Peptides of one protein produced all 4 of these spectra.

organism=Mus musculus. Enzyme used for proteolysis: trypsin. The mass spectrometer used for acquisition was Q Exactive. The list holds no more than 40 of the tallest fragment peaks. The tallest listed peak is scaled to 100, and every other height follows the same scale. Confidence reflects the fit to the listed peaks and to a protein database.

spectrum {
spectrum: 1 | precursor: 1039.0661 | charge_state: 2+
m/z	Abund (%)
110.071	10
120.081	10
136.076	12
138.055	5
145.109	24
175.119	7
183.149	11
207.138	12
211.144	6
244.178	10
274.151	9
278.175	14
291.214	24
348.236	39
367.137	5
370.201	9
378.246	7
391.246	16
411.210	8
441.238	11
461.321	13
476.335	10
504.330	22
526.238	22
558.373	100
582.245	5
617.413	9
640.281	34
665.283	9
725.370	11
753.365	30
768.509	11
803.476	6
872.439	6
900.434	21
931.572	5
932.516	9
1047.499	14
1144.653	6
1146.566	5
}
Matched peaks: 291.214 [y1], 348.236 [y2], 461.321 [y3], 558.373 [y4], 768.509 [y6], 931.572 [y7], 274.151 [b1], 411.210 [b2], 526.238 [b3], 640.281 [b4], 753.365 [b5], 900.434 [b6], 1047.499 [b7], 1146.566 [b8], 725.370 [a5], 872.439 [a6], 183.149 [PI-CO internal], 211.144 [PI internal], 367.137 [HDN internal], 110.071 [H immonium], 120.081 [F immonium], 136.076 [Y immonium], 145.109 [intact tag]
Suggested sequence: (itraq4)-EHDNLFFVYPIPLGK(itraq4)
Certainty: 99%

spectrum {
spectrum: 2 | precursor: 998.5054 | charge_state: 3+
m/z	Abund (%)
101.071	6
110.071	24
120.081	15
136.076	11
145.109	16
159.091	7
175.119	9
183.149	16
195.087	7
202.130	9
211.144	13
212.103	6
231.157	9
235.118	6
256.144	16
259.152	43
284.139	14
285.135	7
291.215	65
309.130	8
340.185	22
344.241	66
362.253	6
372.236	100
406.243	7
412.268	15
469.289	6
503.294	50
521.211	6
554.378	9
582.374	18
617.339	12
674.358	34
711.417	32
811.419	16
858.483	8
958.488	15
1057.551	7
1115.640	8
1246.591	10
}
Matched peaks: 291.215 [y1], 406.243 [y2], 503.294 [y3], 617.339 [y4], 674.358 [y5], 811.419 [y6], 958.488 [y7], 1057.551 [y8], 202.130 [b1], 259.152 [b2], 372.236 [b3], 469.289 [b4], 582.374 [b5], 711.417 [b6], 858.483 [b7], 231.157 [a2], 344.241 [a3], 554.378 [a5], 183.149 [IP-CO internal], 195.087 [HG internal], 211.144 [IP internal], 212.103 [NP internal], 256.144 [PW-CO internal], 284.139 [PW internal], 285.135 [FH internal], 309.130 [HGN internal], 340.185 [PLE internal], 101.071 [Q immonium], 110.071 [H immonium], 120.081 [F immonium], 136.076 [Y immonium], 159.091 [W immonium], 145.109 [intact tag]
Suggested sequence: (itraq4)-GGIPLEFGSQTPWTTGYVFHGNPDK(itraq4)
Certainty: 99%

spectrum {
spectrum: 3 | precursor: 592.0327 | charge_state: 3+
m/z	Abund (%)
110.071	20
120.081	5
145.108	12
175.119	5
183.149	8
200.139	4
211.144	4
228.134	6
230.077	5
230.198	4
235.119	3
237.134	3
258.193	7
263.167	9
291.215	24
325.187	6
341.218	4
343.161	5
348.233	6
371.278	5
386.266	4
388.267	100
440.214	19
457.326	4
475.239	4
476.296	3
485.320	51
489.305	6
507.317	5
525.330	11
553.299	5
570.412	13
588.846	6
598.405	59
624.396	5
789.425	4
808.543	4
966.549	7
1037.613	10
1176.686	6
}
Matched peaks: 291.215 [y1], 388.267 [y2], 525.330 [y3], 263.167 [y3++], 624.396 [y4], 966.549 [y7], 1176.686 [y9], 588.846 [y9++], 258.193 [b1], 371.278 [b2], 485.320 [b3], 598.405 [b4], 808.543 [b6], 1037.613 [b8], 507.317 [y3-H2O], 230.198 [a1], 457.326 [a3], 570.412 [a4], 183.149 [IP-CO internal], 200.139 [LN-CO internal], 211.144 [IP internal], 228.134 [LN internal], 230.077 [ND internal], 235.119 [HP internal], 237.134 [VH internal], 325.187 [NIP internal], 341.218 [LNI internal], 343.161 [IND internal], 440.214 [PIND internal], 553.299 [PINDI internal], 110.071 [H immonium], 145.108 [intact tag]
Suggested sequence: (itraq4)-LLNIPINDIVHPK(itraq4)
Certainty: 99%

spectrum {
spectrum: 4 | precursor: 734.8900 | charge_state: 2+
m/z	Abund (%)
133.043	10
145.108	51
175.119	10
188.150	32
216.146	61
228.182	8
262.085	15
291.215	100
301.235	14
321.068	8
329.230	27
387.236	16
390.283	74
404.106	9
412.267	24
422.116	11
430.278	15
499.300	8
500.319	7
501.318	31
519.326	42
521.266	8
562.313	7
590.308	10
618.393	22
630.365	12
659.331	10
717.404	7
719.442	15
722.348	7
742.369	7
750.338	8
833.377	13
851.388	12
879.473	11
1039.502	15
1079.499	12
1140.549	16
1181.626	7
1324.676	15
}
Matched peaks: 291.215 [y1], 390.283 [y2], 519.326 [y3], 618.393 [y4], 719.442 [y5], 879.473 [y6], 1039.502 [y7], 1140.549 [y8], 216.146 [b1], 329.230 [b2], 430.278 [b3], 590.308 [b4], 750.338 [b5], 851.388 [b6], 1079.499 [b8], 501.318 [y3-H2O], 412.267 [b3-H2O], 833.377 [b6-H2O], 188.150 [a1], 301.235 [a2], 562.313 [a4], 722.348 [a5], 262.085 [TC(cam) internal], 321.068 [C(cam)C(cam) internal], 404.106 [TC(cam)C(cam)-H2O internal], 422.116 [TC(cam)C(cam) internal], 133.043 [C(cam) immonium], 145.108 [intact tag]
Suggested sequence: (itraq4)-ALTC(cam)C(cam)TVEVK(itraq4)
Certainty: 99%

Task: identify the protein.
DnaJ homolog subfamily B member 13 (Dnajb13, Q80Y75).

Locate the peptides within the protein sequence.
GGIPLEFGSQTPWTTGYVFHGNPDK (74-98), EHDNLFFVYPIPLGK (226-240), ALTCCTVEVK (241-250), LLNIPINDIVHPK (256-268).

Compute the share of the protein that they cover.
63 of 316 residues (20%).